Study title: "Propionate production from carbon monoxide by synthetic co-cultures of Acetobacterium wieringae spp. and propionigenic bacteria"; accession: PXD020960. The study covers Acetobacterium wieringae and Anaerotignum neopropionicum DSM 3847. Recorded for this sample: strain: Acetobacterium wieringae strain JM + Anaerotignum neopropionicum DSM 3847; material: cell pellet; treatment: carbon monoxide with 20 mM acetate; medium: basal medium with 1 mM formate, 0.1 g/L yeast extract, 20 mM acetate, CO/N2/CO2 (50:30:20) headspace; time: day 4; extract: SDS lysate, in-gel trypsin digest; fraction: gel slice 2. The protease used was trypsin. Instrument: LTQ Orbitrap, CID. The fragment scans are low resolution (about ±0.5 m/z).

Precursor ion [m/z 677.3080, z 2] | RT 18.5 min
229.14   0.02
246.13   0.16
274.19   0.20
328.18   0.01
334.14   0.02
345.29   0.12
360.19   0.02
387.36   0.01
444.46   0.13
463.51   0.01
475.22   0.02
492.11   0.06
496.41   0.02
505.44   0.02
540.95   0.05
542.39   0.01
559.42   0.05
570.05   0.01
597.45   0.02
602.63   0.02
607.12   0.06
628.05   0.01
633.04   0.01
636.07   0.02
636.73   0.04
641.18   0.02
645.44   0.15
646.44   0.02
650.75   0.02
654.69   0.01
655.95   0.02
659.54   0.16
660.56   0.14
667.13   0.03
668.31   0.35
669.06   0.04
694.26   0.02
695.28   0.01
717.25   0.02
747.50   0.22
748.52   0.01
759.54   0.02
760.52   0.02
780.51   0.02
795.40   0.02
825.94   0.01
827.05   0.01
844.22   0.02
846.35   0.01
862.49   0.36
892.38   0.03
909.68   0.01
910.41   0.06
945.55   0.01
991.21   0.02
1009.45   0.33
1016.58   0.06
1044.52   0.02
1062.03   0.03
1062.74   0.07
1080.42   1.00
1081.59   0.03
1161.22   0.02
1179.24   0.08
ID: C(cam)IAM(ox)DSTDGLVR
Posterior probability: 0.99
Theoretical neutral mass: 1352.6064 Da
Protein: ATP synthase subunit beta (atpD_2, A0A1F2PFQ4)
Species: Acetobacterium wieringae
Stretches of unproven order: C1-I2, S6-T7, G9-R12
Annotation: [(246.13, "a2"), (274.19, "b2 or y2"), (345.29, "b3"), (444.46, "y4"), (492.11, "b4"), (540.95, "y10++"), (559.42, "y5"), (607.12, "b5"), (668.31, "precursor-H2O++"), (747.50, "y7"), (748.52, "y7 13C"), (862.49, "y8"), (892.38, "b8-H2O"), (910.41, "b8"), (1009.45, "y9"), (1080.42, "y10 or b10")]